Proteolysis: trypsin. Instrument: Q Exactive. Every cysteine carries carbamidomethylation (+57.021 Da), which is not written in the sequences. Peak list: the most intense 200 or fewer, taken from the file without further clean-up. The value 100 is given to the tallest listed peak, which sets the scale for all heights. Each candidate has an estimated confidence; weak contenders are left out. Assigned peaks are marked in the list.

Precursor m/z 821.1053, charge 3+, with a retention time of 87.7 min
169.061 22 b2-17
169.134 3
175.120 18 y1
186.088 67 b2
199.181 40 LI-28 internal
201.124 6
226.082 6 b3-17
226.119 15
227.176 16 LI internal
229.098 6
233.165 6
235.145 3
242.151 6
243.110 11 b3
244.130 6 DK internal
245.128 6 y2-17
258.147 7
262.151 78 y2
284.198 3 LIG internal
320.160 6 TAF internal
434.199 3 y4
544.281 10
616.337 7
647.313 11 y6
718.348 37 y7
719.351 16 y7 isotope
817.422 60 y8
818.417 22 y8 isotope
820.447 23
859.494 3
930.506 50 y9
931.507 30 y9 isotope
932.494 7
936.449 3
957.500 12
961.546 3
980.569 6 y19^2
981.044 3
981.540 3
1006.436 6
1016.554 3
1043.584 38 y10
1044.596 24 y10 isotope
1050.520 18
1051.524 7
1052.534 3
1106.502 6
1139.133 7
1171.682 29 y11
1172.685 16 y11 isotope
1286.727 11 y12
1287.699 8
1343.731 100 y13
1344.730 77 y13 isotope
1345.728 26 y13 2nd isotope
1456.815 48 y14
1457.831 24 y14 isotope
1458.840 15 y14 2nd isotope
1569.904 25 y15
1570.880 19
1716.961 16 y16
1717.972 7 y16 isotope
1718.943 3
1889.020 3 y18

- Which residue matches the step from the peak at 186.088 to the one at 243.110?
  Observed 57.022, residue mass 57.021, matched to glycine (G).

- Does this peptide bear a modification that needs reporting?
  No.

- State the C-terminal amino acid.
  Arginine, written R.

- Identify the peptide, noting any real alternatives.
  NAGSTAATAFLIGDKLIVANVGDSR [99%]

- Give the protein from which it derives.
  Probable protein phosphatase 2C 11 (At1g43900, Q8VZN9), residues 213 to 237.